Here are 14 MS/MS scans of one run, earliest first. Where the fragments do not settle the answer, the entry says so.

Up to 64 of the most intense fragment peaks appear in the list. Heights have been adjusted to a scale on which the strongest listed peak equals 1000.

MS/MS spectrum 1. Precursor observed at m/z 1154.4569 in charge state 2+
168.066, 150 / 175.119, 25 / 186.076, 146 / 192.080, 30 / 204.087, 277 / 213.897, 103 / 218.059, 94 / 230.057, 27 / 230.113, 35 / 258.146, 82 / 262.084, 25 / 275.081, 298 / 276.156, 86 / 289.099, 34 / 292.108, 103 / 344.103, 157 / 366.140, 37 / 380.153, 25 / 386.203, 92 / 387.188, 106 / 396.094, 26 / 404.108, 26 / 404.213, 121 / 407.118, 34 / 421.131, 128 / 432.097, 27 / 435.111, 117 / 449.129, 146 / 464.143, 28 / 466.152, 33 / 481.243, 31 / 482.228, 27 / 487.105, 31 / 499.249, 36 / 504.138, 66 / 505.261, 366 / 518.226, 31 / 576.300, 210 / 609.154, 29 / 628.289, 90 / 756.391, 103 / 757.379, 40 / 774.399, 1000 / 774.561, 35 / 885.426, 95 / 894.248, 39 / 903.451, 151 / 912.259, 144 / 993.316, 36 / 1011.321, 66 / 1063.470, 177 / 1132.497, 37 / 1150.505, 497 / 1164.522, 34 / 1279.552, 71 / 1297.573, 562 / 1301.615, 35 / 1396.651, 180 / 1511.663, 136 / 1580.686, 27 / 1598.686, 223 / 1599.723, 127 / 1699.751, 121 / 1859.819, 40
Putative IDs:
1. C(+57.02)GGC(+71.04)C(+57.02)TSDVFSC(+57.02)EPTATQEK (0.90)
Labelled peaks:
218.06 → b2
230.11 → internal TQ
258.15 → y2-H2O
262.08 → internal C(+57.02)T
275.08 → b3
276.16 → y2
289.10 → internal GGC(+71.04)
386.20 → y3-H2O
387.19 → y3-NH3
404.21 → y3
421.13 → a4
449.13 → b4
464.14 → internal C(+57.02)TSD
499.25 → internal PTATQ
505.26 → y4
576.30 → y5
609.15 → b5
756.39 → y7-H2O
757.38 → y7-NH3
774.40 → y7
885.43 → y8-H2O
894.25 → b8-H2O
903.45 → y8
912.26 → b8
993.32 → b9-H2O
1011.32 → b9
1063.47 → y9
1132.50 → y10-H2O
1150.51 → y10
1279.55 → y11-H2O
1297.57 → y11
1396.65 → y12
1511.66 → y13
1580.69 → y14-H2O
1598.69 → y14
1699.75 → y15

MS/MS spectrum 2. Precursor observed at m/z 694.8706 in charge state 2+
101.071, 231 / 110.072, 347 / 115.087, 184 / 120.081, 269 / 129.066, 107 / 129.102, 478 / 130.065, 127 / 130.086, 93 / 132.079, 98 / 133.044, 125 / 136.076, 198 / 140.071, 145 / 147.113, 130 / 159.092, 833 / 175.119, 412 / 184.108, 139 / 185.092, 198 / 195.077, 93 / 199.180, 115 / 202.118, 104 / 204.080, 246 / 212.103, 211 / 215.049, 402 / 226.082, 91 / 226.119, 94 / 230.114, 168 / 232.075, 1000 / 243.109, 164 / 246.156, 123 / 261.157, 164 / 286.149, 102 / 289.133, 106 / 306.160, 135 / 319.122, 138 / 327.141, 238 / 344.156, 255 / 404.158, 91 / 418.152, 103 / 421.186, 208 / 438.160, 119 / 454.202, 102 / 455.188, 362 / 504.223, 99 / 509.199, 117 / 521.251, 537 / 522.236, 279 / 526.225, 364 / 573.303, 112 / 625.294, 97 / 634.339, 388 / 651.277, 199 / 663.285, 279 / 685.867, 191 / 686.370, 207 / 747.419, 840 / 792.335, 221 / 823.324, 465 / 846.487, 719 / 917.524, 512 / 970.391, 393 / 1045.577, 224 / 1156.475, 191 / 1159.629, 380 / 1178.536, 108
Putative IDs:
1. QTNQAVLISMQR (0.99)
Labelled peaks:
101.07 → a1
175.12 → y1
202.12 → a2
212.10 → b2-H2O
230.11 → b2
243.11 → internal NQ
286.15 → y2-NH3
344.16 → b3
454.20 → b4-H2O
455.19 → b4-NH3
504.22 → y4-NH3
521.25 → y4
526.23 → b5-NH3
625.29 → b6-NH3
634.34 → y5
685.87 → precursor-H2O^2
686.37 → precursor-H2O^2+i
747.42 → y6
846.49 → y7
917.52 → y8
1045.58 → y9
1159.63 → y10

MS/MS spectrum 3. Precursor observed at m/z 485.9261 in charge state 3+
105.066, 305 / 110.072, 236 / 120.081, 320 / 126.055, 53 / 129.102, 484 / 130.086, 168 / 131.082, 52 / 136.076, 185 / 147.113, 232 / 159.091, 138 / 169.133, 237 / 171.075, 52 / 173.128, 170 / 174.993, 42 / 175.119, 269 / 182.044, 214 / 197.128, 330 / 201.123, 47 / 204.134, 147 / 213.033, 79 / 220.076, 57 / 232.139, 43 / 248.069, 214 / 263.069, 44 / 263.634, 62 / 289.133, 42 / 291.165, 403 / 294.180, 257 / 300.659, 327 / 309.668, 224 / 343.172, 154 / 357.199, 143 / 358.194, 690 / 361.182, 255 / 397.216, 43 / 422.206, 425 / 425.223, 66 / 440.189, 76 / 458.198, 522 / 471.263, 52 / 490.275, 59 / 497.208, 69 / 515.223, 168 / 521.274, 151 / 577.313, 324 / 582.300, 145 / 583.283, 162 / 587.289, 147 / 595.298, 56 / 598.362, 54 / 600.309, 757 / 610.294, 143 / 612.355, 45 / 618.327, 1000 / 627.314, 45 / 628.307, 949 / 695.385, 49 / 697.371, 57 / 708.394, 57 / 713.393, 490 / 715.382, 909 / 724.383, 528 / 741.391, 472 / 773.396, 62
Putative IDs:
1. EGRN(+0.98)GILPPVMSGK (0.98)
Labelled peaks:
129.10 → y1-H2O
130.09 → y1-NH3
147.11 → y1
169.13 → internal PV-CO
197.13 → internal PV
204.13 → y2
291.17 → y3
294.18 → internal PPV
300.66 → y6-H2O^2
309.67 → y6^2
343.17 → b3
358.19 → y7^2
422.21 → y4
425.22 → internal PPVM
440.19 → b4-H2O
458.20 → b4
497.21 → b5-H2O
515.22 → b5
521.27 → y5
600.31 → y6-H2O
610.29 → b6-H2O
618.33 → y6
628.31 → b6
697.37 → y7-H2O
713.39 → a7
715.38 → y7
741.39 → b7

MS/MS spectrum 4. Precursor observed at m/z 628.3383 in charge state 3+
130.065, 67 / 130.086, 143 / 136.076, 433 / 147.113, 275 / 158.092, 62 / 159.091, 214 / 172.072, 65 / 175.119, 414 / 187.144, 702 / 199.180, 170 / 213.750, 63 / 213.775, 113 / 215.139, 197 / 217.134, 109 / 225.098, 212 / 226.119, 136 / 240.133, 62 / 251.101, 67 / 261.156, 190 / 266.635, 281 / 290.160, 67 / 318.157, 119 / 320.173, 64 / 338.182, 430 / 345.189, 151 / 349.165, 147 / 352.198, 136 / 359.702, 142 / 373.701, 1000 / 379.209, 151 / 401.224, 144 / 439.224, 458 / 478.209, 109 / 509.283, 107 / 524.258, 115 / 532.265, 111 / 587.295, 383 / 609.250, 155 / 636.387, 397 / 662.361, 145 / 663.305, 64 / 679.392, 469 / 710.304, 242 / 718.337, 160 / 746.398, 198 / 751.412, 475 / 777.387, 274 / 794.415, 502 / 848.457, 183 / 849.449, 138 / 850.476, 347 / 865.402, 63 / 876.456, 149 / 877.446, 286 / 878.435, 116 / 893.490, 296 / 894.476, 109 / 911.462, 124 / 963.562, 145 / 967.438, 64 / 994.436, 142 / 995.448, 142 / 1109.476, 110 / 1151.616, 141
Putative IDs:
1. TLHSIHGMIVDGLK(+43.01)YR (0.90)
Labelled peaks:
136.08 → immonium Y
158.09 → y1-NH3
175.12 → y1
187.14 → a2
215.14 → b2
225.10 → internal HS
320.17 → y2-H2O
338.18 → y2
345.19 → b6^2
352.20 → b3
373.70 → b7^2
401.22 → internal GMIV
439.22 → b4
509.28 → y3
662.36 → y5-NH3
679.39 → y5
746.40 → b7
777.39 → y6-NH3
794.42 → y6
876.46 → y7-NH3
877.45 → b8
893.49 → y7

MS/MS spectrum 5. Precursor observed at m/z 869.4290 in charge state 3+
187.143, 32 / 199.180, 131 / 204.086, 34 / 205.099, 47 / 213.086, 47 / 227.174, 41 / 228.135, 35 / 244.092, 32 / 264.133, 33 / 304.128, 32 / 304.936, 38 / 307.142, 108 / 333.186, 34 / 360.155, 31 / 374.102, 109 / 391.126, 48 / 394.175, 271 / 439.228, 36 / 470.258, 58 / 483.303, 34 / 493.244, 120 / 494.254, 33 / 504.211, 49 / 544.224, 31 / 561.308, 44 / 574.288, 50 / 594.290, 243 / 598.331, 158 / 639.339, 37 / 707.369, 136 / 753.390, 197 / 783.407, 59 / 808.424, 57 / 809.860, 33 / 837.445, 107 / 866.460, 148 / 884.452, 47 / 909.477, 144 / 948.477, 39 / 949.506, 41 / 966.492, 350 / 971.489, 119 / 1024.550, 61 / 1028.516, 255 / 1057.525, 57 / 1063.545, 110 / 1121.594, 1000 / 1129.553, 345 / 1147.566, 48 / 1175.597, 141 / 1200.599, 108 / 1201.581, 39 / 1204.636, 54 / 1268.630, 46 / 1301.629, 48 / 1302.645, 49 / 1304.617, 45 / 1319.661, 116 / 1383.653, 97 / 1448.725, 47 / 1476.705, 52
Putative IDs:
1. LNVRN(+0.98)GQTSGFETAYGTTLTVSC(+57.02)K picked at isotope +1 (0.90)
Labelled peaks:
205.10 → internal GF
228.14 → b2
307.14 → y2
394.18 → y3
483.30 → b4
493.24 → y4
594.29 → y5
598.33 → b5
707.37 → y6
783.41 → b7
808.42 → y7
866.46 → b8-H2O
884.45 → b8
909.48 → y8
948.48 → y9-H2O
966.49 → y9
971.49 → b9
1028.52 → b10
1129.55 → y10
1175.60 → b11
1200.60 → y11
1301.63 → y12
1304.62 → b12
1476.71 → b14

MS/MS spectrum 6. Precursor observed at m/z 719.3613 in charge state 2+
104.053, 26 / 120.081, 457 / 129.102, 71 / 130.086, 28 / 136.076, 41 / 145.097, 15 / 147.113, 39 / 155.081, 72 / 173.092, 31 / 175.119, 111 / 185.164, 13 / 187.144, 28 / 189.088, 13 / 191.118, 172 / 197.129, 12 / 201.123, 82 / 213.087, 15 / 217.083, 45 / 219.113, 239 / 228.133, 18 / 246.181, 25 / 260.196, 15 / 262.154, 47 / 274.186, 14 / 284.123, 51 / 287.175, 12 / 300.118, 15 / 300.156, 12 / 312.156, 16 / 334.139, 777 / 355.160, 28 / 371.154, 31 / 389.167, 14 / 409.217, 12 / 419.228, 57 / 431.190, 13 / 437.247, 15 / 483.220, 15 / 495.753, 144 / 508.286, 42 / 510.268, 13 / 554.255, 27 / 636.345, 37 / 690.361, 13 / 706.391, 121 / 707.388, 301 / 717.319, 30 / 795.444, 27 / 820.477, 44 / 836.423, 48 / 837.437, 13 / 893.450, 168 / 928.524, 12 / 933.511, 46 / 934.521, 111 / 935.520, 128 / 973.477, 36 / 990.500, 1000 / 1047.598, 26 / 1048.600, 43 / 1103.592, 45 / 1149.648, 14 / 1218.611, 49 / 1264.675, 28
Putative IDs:
1. FADLPGEAQAYVR picked at isotope +1 (0.99)
Labelled peaks:
120.08 → immonium F
136.08 → immonium Y
155.08 → internal PG
175.12 → y1
191.12 → a2
219.11 → b2
274.19 → y2
284.12 → internal PGE
300.16 → internal ADL
334.14 → b3
355.16 → internal PGEA
437.25 → y3
483.22 → internal PGEAQ
495.75 → y9^2
508.29 → y4
554.26 → internal PGEAQA
636.35 → y5
690.36 → y6-NH3
707.39 → y6
836.42 → y7
893.45 → y8
973.48 → y9-NH3
990.50 → y9
1103.59 → y10
1218.61 → y11

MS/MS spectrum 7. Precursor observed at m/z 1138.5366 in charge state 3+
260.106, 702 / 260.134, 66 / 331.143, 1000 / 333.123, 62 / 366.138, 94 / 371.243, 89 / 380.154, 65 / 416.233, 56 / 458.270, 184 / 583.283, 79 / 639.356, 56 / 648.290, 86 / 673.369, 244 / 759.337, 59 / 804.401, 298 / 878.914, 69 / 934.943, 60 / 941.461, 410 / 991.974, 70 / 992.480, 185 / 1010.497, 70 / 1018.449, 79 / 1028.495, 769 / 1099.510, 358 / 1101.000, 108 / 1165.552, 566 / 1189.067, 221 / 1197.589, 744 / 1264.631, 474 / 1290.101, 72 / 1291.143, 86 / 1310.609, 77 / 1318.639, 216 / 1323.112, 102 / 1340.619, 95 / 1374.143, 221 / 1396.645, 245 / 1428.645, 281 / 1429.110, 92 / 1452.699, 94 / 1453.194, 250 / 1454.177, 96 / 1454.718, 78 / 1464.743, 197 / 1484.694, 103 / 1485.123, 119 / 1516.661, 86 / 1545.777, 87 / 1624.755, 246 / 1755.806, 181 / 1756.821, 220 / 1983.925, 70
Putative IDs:
1. MQALGM(+15.99)QGGQPVSQNLMC(+57.02)SIVHSHMSQSPVR picked at isotope +2 (0.99)
Labelled peaks:
260.11 → b2
331.14 → b3
333.12 → internal GM(+15.99)Q
371.24 → y3
458.27 → y4
583.28 → y10^2
648.29 → b6
673.37 → y6
804.40 → y7
934.94 → y16^2
941.46 → y8
991.97 → y17^2
992.48 → y17^2+i
1010.50 → y9-H2O
1018.45 → b10
1028.50 → y9
1099.51 → y19^2
1165.55 → y10
1189.07 → y21-NH3^2
1197.59 → y21^2
1264.63 → y11
1290.10 → y23^2
1318.64 → y24^2
1374.14 → y25-NH3^2
1464.74 → y13
1484.69 → y27^2
1624.76 → y14
1755.81 → y15
1756.82 → y15+i

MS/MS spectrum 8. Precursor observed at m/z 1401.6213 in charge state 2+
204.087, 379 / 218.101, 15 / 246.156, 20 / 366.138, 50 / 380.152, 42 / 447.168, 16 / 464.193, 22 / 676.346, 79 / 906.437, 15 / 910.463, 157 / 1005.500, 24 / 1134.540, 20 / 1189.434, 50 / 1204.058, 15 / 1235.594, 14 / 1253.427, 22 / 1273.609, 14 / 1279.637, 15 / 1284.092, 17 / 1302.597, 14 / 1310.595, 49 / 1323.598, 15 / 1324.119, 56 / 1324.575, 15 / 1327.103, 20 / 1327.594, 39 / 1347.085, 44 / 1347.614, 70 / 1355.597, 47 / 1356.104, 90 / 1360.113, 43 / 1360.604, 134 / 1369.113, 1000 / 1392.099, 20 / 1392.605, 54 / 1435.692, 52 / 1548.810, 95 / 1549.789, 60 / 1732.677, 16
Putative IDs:
1. M(+15.99)SC(+57.02)PSC(+57.02)QDRDISITEVTELVC(+57.02)ER picked at isotope +1 (0.99)
Labelled peaks:
447.17 → y3-NH3
464.19 → y3
676.35 → y5
906.44 → y7
910.46 → y15^2
1005.50 → y8
1134.54 → y9
1189.43 → b10-CH4SO
1204.06 → y20^2
1235.59 → y10
1253.43 → b10
1284.09 → y21^2
1327.59 → y22^2
1369.11 → precursor-CH4SO^2
1392.10 → precursor-H2O^2
1392.61 → precursor-NH3^2
1435.69 → y12
1548.81 → y13

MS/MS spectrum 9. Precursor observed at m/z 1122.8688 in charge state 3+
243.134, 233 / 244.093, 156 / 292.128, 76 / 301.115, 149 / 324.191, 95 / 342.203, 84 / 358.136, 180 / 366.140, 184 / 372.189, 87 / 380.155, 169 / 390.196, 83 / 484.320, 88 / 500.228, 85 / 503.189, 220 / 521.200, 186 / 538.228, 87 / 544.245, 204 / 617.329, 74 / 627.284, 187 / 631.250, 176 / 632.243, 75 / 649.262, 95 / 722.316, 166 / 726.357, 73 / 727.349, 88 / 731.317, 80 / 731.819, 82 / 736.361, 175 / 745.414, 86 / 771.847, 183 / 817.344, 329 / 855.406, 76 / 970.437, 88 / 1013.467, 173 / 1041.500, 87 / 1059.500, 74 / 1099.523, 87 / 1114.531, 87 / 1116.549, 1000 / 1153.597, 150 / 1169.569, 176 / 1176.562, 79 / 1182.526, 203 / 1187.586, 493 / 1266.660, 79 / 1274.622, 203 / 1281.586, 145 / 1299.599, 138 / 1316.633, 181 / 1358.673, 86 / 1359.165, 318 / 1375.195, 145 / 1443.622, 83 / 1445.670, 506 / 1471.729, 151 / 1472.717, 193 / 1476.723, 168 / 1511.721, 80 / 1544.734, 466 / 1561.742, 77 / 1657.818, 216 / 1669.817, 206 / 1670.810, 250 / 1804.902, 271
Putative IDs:
1. YGAGGDQPAPVTMDTVFIVEEAPC(+57.02)NKNIQDK picked at isotope +2 (0.99)
Labelled peaks:
244.09 → internal DQ
292.13 → b3
301.12 → internal GDQ
324.19 → internal IVE-H2O
342.20 → internal IVE
358.14 → internal GGDQ
372.19 → y3-H2O
390.20 → y3
500.23 → internal PC(+57.02)NK
503.19 → b6-H2O
521.20 → b6
544.25 → internal PVTMD
617.33 → y5
631.25 → b7-H2O
632.24 → b7-NH3
649.26 → b7
745.41 → y6
817.34 → b9
1013.47 → b11
1099.52 → y9-NH3
1114.53 → b12
1116.55 → y9
1169.57 → y10-H2O
1176.56 → y20^2
1187.59 → y10
1274.62 → y22^2
1299.60 → y11-NH3
1316.63 → y11
1358.67 → y24^2
1359.17 → y24^2+i
1443.62 → b15-H2O
1445.67 → y12
1544.73 → y13
1657.82 → y14
1804.90 → y15

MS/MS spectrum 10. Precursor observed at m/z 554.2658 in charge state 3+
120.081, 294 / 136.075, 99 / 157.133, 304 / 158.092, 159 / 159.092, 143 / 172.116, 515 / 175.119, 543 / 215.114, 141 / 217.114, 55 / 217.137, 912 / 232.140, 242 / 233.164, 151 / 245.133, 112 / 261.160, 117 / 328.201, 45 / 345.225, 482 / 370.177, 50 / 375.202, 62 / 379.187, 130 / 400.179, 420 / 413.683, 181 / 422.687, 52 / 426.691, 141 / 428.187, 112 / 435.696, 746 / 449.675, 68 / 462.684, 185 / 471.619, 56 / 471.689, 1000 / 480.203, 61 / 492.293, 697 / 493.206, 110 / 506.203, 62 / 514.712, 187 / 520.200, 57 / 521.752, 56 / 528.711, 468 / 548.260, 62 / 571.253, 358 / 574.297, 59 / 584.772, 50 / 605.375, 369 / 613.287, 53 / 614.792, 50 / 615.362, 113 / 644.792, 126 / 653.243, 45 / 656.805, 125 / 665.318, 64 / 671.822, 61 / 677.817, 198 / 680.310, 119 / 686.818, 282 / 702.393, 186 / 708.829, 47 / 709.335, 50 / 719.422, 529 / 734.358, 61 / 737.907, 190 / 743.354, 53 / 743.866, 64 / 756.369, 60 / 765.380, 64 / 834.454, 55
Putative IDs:
1. MLSTWAVDNLFIGR, carrying a calcium ion in place of two protons (+37.947 Da) at an undetermined site (0.90)
Labelled peaks:
120.08 → immonium F
158.09 → y1-NH3
159.09 → immonium W
175.12 → y1
215.11 → y2-NH3
217.14 → a2
232.14 → y2
233.16 → internal LF-CO
245.13 → b2
261.16 → internal LF
328.20 → y3-NH3
345.23 → y3
375.20 → internal NLF
428.19 → y7-NH3^2
492.29 → y4
521.75 → y9^2
548.26 → precursor-H2O^3
605.38 → y5
614.79 → y10^2
656.81 → y11-NH3^2
665.32 → y11^2
702.39 → y6-NH3
708.83 → y12^2
709.34 → y12^2+i
719.42 → y6
756.37 → y13-H2O^2
765.38 → y13^2

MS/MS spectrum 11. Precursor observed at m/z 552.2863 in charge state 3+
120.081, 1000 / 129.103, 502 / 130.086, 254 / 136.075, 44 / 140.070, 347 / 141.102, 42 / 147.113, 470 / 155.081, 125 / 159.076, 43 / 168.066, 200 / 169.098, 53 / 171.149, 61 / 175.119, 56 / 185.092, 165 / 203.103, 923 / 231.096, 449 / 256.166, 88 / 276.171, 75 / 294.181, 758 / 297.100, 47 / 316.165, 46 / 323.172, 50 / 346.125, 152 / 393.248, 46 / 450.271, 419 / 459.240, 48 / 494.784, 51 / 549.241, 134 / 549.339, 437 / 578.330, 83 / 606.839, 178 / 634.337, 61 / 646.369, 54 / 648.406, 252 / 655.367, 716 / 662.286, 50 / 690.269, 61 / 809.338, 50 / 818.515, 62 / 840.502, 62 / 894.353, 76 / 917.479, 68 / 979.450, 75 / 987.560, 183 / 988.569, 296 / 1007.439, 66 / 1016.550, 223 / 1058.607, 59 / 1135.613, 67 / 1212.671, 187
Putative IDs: no peptide assigned

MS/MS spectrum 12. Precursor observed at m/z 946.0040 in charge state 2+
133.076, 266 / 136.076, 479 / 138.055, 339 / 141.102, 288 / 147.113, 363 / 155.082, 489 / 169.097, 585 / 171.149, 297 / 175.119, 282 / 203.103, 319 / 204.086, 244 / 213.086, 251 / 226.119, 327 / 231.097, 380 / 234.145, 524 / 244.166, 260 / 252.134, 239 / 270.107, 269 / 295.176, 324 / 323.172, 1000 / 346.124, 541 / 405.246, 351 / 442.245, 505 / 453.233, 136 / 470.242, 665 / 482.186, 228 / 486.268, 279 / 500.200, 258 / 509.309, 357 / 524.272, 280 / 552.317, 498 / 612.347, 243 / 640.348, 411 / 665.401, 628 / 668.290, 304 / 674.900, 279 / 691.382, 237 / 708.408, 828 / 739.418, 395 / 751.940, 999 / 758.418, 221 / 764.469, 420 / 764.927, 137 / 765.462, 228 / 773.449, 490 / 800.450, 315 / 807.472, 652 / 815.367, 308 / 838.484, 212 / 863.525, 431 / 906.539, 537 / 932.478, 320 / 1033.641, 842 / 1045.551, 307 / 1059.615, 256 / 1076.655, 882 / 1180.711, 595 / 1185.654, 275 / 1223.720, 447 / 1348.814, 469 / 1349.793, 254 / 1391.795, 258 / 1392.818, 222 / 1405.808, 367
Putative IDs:
1. TEDPGPAFGLVVGVFK(+43.01)SK (0.90)
Labelled peaks:
147.11 → y1
203.10 → a2
213.09 → b2-H2O
226.12 → internal GPA
231.10 → b2
234.15 → y2
252.13 → internal PGP
270.11 → internal DPG
323.17 → internal PGPA
346.12 → b3
405.25 → y3
470.24 → internal PGPAF
482.19 → b5-H2O
500.20 → b5
552.32 → y4
668.29 → b7
691.38 → y6-NH3
708.41 → y6
764.93 → y15-NH3^2
773.45 → y15^2
807.47 → y7
815.37 → b8
906.54 → y8
1059.62 → y10-NH3
1076.66 → y10
1223.72 → y11
1391.80 → y13

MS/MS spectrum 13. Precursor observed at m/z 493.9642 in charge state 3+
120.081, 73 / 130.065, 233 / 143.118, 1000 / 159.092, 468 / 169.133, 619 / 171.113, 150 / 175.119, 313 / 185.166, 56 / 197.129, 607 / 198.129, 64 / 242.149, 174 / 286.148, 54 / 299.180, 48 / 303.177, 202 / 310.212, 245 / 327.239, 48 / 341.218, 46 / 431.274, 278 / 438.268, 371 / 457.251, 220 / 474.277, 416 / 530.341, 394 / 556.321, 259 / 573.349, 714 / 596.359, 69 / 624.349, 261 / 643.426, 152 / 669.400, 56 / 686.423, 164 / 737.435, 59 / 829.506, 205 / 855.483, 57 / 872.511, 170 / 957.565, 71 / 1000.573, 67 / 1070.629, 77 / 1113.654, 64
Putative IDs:
1. GLPVLQWLVK(+43.01)QR (0.90)
Labelled peaks:
143.12 → a2
159.09 → immonium W
169.13 → internal PV-CO
171.11 → b2
175.12 → y1
197.13 → internal PV
242.15 → internal LQ
286.15 → y2-NH3
303.18 → y2
310.21 → internal LPV
341.22 → internal VLQ
457.25 → y3-NH3
474.28 → y3
556.32 → y4-NH3
573.35 → y4
624.35 → internal PVLQW
669.40 → y5-NH3
686.42 → y5
737.44 → internal PVLQWL
855.48 → y6-NH3
872.51 → y6
1000.57 → y7
1113.65 → y8

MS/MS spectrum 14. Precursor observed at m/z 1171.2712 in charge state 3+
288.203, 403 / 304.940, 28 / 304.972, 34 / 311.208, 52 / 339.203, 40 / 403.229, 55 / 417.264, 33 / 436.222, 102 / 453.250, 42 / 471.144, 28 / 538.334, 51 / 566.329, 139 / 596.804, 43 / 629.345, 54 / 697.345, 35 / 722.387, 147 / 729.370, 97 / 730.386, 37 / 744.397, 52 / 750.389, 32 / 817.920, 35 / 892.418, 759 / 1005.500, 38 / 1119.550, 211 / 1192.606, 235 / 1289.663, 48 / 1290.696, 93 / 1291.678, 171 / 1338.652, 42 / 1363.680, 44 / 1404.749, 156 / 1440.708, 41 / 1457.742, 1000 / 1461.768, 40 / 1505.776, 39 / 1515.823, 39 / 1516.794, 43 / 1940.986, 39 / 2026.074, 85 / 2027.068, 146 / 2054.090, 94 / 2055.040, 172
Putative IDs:
1. FLRPDFTSLDVLTFGSSGIPAGINIPNYDDIR picked at isotope +1 (0.90)
Labelled peaks:
288.20 → y2
339.20 → internal GIPA
403.23 → y3
417.26 → b3
453.25 → internal PAGIN
566.33 → internal PAGINI
596.80 → b10^2
629.35 → b5
729.37 → y13^2
744.40 → b13-H2O^2
817.92 → b14-H2O^2
892.42 → y7
1005.50 → y8
1119.55 → y9
1192.61 → b10
1289.66 → y11
1291.68 → b11
1404.75 → b12
1440.71 → y13-NH3
1457.74 → y13
1505.78 → b13
1940.99 → b18
2026.07 → a19
2027.07 → a19+i
2054.09 → b19

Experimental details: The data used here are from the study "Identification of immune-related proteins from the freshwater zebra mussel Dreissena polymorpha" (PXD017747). Organism of origin: Dreissena polymorpha. enzyme=trypsin. Instrument for these spectra: Q Exactive HF.